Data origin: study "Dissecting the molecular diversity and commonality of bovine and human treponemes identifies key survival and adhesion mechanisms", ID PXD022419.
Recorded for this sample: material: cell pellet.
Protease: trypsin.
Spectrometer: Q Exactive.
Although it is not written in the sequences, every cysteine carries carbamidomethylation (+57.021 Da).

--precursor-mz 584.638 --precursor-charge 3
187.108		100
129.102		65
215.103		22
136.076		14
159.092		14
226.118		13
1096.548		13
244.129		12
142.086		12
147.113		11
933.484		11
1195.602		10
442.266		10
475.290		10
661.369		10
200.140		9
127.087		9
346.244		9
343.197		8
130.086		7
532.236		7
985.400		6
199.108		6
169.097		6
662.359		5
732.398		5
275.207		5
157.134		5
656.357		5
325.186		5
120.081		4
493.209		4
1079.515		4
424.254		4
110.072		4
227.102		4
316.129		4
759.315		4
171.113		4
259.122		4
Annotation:
129.102 → y1-H2O
130.086 → y1-NH3
136.076 → immonium Y
147.113 → y1
159.092 → immonium W
187.108 → a2
200.140 → internal AK
215.103 → b2
244.129 → internal DK
275.207 → y2
316.129 → internal WE
343.197 → internal VDK
346.244 → y3
442.266 → internal VVDK
475.290 → y4
656.357 → b6
661.369 → y5
662.359 → y11++
732.398 → y6
933.484 → y8
1079.515 → y9-NH3
1096.548 → y9
1195.602 → y10
ID: DVVDKVYSNAWEAKK, probability 99%
Mods: none | Molecular formula: C79H122N20O25 | Calculated monoisotopic mass: 1750.8890 Da | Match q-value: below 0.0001 | Neutral mass: 1750.892 Da | Order taken from the database: D1-V2, V3-D4, S8-N9